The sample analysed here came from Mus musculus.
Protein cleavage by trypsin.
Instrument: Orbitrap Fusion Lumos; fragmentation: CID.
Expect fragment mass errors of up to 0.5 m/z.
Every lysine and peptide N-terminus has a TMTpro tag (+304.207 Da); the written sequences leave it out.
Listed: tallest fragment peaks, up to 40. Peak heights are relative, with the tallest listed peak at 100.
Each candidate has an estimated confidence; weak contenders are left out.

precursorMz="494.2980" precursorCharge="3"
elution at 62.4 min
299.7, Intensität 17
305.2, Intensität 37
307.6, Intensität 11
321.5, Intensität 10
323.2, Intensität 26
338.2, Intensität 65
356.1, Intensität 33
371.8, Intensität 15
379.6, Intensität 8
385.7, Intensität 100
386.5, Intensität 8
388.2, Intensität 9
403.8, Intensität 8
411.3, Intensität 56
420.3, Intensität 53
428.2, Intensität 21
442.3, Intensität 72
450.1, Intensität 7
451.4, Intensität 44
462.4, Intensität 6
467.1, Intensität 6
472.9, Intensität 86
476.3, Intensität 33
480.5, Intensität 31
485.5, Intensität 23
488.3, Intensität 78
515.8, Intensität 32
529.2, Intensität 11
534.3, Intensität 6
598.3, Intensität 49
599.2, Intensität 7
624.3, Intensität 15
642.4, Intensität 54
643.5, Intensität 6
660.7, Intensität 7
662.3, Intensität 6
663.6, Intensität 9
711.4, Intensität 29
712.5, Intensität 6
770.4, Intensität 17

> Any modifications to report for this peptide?
Yes. Modification(s): oxidation on M6.

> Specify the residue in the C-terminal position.
Lysine, written K.

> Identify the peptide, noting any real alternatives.
HSIQIM(+15.99)K - near certain

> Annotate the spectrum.
299.7 (y2++), 385.7 (b4++), 420.3 (y4++), 442.3 (b1 or b5++), 451.4 (y1), 488.3 (prec-H2O+++), 515.8 (b6++), 529.2 (b2), 598.3 (y2), 599.2 (y2 iso1), 624.3 (b3-H2O), 642.4 (b3), 643.5 (b3 iso1), 711.4 (y3), 712.5 (y3 iso1), 770.4 (b4)

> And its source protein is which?
Large ribosomal subunit protein eL20 (Rpl18a, P62717), residues 122 to 128.

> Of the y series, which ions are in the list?
y1, y2, y3 and y4.